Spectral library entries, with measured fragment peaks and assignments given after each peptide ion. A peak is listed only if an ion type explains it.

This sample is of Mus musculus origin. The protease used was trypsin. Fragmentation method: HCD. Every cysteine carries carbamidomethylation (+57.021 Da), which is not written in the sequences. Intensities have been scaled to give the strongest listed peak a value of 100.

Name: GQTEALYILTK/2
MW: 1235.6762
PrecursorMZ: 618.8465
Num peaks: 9
129.101 30 y(1)-18
136.077 50 Imm-Y
169.060 40 b(2)-17
186.087 65 b(2)
361.244 55 y(3)
637.395 52 y(5)
750.478 52 y(6)
821.520 100 y(7)
1051.608 72 y(9)
Est. probability: 0.99